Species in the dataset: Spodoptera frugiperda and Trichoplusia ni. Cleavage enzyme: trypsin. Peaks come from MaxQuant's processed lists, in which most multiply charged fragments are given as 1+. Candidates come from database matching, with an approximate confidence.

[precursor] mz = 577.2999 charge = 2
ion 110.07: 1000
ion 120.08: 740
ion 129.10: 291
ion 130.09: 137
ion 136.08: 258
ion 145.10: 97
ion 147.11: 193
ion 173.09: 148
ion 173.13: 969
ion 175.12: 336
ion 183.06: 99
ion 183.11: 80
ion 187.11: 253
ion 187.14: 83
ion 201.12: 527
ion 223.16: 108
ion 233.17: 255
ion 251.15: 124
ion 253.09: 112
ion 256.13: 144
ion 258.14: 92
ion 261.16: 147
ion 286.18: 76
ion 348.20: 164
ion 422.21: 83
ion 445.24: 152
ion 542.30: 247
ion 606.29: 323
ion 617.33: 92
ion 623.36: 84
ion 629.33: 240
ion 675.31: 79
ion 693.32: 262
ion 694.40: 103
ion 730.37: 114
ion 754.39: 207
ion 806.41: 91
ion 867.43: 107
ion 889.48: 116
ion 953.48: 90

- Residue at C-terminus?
  Residue: lysine (K).

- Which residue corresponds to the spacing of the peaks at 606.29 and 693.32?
  Between the peaks lies a gap of 87.03, matching serine (S), for which the residue mass is 87.03.

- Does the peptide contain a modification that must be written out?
  Yes. The peptide carries the following: oxidation on M8.

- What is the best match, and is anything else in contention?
  SIFLSPSM[Oxidation]QK
Assignment confidence: confident, 99%

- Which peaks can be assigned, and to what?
  120.08 is imm(F) | 129.10 is y1-H2O | 130.09 is y1-NH3 | 147.11 is y1 | 173.13 is a2 | 183.11 is b2-H2O | 201.12 is b2 | 233.17 is int IF-CO | 258.14 is y2-NH3 | 261.16 is int IF | 348.20 is b3 | 422.21 is y3 | 445.24 is y4-CH4SO | 542.30 is y5-CH4SO | 606.29 is y5 | 629.33 is y6-CH4SO | 675.31 is y6-H2O | 693.32 is y6 | 806.41 is y7 | 889.48 is y8-CH4SO | 953.48 is y8

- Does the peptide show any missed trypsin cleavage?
  None were missed.